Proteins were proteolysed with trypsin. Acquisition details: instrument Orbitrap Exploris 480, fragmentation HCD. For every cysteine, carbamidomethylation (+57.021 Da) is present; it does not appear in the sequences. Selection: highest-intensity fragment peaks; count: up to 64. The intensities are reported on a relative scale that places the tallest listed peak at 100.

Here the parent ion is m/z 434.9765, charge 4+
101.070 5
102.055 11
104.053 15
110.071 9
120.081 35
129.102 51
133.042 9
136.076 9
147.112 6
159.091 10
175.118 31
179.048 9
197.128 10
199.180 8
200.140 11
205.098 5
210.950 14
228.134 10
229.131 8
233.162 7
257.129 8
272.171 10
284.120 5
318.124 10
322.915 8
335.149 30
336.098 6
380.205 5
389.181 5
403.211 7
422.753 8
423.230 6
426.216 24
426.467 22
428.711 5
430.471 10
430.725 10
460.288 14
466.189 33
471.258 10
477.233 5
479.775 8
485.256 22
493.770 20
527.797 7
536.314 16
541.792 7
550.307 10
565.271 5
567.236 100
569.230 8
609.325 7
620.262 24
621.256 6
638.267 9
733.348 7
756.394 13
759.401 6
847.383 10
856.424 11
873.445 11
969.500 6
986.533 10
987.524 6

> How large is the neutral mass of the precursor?
Neutral mass = 4 × (m/z − 1.00728) = 1735.877 Da.

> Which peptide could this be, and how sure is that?
KMEKELINLATMCR, very high, 99%

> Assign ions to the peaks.
immonium E 102.055 | immonium M 104.053 | immonium C(cam) 133.042 | y1 175.118 | int. IN-CO 200.140 | int. IN 228.134 | y4++ 284.120 | y2-NH3 318.124 | y2 335.149 | b6++ 380.205 | b3 389.181 | parent-H2O++++ 430.471 | parent-NH3++++ 430.725 | y3 466.189 | b8-NH3++ 485.256 | b8++ 493.770 | b9-NH3++ 541.792 | b9++ 550.307 | y4 567.236 | y5-H2O 620.262 | y5-NH3 621.256 | y5 638.267 | y6-H2O 733.348 | b6 759.401 | y7-H2O 847.383 | b8-NH3 969.500 | b8 986.533

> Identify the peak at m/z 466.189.
You are looking at y3 at m/z 466.189, which corresponds to the last 3 residues (MCR), charge 1+.

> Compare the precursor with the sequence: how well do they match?
The m/z calculates to 434.9769, so the error is -0.8 ppm.

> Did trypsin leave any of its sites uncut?
missed=2; after K1 and K4.

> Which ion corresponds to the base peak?
m/z 567.236 is assigned as y4, that is, the last 4 residues (TMCR), charge 1+.